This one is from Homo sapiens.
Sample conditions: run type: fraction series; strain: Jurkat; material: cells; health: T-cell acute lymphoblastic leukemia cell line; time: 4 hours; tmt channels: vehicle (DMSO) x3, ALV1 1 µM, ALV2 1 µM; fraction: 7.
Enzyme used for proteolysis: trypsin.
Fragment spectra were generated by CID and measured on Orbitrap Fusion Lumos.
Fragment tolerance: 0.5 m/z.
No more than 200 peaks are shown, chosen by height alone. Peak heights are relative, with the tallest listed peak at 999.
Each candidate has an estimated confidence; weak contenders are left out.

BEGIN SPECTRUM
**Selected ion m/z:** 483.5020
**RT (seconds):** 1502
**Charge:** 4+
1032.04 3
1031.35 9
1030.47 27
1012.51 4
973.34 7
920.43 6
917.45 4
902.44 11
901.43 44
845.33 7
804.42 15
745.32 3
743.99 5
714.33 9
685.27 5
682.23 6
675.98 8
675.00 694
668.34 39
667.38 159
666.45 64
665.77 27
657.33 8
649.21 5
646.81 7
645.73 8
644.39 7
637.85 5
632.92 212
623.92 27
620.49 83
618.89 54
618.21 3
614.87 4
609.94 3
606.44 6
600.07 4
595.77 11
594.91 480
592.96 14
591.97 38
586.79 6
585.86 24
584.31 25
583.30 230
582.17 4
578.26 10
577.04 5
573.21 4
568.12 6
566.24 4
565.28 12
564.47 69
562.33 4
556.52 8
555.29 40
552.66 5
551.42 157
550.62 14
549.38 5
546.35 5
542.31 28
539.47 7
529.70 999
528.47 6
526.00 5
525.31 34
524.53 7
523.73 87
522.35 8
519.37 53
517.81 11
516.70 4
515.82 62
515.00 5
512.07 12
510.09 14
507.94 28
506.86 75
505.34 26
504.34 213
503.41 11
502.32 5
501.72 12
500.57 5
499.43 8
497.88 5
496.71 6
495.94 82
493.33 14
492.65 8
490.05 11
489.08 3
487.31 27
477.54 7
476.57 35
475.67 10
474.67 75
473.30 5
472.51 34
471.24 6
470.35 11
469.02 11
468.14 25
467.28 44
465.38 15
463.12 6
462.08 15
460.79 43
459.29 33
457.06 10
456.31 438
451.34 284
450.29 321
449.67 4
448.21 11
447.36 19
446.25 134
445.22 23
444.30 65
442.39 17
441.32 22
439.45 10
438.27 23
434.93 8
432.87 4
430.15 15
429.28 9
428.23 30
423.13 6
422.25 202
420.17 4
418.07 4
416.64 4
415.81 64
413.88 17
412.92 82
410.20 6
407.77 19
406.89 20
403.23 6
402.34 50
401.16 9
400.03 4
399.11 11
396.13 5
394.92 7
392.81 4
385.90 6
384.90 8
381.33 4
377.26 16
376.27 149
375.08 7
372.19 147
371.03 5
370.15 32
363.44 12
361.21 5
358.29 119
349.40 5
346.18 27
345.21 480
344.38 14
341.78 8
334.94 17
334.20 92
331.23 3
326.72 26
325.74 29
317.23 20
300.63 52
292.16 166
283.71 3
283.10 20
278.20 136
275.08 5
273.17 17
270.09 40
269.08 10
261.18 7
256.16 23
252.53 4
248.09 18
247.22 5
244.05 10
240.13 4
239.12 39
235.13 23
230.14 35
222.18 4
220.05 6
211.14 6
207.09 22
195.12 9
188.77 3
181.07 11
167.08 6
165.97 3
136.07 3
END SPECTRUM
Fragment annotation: 292.16 b3++ | 317.23 a1 | 334.20 y3++ | 345.21 b1 | 358.29 y1-H2O | 372.19 b4++ | 376.27 y1 | 377.26 y1 isotope | 422.25 b9+++ | 428.23 b2-H2O | 429.28 b2-H2O isotope | 446.25 b2 | 447.36 b2 isotope | 450.29 y9+++ or b6-H2O++ | 459.29 b6++ | 487.31 y2-NH3 | 495.94 y10+++ | 504.34 y2 | 505.34 y2 isotope | 515.82 b7++ | 529.70 y11+++ | 551.42 y7++ | 564.47 b8++ | 583.30 b3 | 584.31 b3 isotope | 594.91 y8++ | 632.92 b9++ | 667.38 y3 | 668.34 y3 isotope | 675.00 y9++ | 901.43 y5 | 902.44 y5 isotope | 1030.47 b7 | 1031.35 b7 isotope
Possible sequences:
1) (+229.16)-N(+0.98)THC(+57.02)SSLPHYQK(+229.16): highly likely, 95%
Modified residues: a TMT 6/10/11-plex tag on the N-terminus, deamidation on N1, carbamidomethylation on C4 and a TMT 6/10/11-plex tag on K12
Molecular formula: C78[13C]8H133N21[15N]2O25S
Calculated monoisotopic mass: 1929.9773 Da
Mass error: +0.8 ppm
Share of listed intensity explained: 62%
Bond coverage: 11 of 11
Organism: Homo sapiens
Precursor neutral mass: 1929.979 Da
Order not shown by the fragments: none